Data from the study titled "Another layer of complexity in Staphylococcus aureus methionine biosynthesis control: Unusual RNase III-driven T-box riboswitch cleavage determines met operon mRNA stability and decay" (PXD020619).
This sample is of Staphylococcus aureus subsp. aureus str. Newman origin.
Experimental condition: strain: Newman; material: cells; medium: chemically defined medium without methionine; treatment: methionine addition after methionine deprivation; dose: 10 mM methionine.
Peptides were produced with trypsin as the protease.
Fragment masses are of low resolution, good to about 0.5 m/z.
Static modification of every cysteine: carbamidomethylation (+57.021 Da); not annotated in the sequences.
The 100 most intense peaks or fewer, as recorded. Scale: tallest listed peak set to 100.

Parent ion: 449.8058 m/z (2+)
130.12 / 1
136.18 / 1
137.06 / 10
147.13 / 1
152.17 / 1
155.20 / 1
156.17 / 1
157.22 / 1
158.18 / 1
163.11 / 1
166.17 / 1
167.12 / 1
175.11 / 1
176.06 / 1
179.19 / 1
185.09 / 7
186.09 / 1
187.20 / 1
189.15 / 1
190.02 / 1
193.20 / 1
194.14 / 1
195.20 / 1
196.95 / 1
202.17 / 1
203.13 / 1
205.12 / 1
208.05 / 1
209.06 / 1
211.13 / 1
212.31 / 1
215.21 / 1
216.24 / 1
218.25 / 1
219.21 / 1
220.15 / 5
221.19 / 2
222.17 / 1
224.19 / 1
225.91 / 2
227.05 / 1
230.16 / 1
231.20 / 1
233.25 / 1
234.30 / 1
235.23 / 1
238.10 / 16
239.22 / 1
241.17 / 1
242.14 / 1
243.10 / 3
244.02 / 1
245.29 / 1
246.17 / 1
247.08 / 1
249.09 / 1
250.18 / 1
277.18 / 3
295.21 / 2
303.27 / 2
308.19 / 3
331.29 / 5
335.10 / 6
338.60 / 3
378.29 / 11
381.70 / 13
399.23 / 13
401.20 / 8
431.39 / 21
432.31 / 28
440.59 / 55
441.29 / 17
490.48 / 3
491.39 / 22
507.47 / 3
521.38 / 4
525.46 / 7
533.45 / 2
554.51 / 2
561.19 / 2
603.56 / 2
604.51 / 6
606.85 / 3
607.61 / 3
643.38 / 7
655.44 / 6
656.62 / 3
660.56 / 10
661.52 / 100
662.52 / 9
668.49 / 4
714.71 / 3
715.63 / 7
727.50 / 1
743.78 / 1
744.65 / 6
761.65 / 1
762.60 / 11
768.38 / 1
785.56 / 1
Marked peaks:
y3 +GR(+10.01)K(+8.01): 378.29
y4 +L: 491.39
y5 +I: 604.51
y6 +G: 661.52
y6++: 331.29
y7++ +K(+8.01): 399.23
b2 +TK(+8.01): 238.10
b3 +G: 295.21
b5 +IL: 521.38
b7 +GR(+10.01): 744.65
b2-H2O: 220.15
b3-H2O: 277.18
p-H2O++: 440.59
y6 M+1: 662.52
Best match: TK(+8.01)GILGR(+10.01)K(+8.01), high, 99%
Mods: a heavy SILAC label on K2, a heavy SILAC label on R7 and a heavy SILAC label on K8
Chemical formula: C20[13C]18H73N5[15N]8O10
Monoisotopic mass: 897.5970 Da
Precursor error: +0.0 ppm
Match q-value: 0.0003
Protein match: Large ribosomal subunit protein uL3 (rplC, A6QJ92)
Position in protein: 2-9
Protein's organism: Staphylococcus aureus
Measured neutral mass: 897.597 Da
Residues the ladder does not order: G6-R7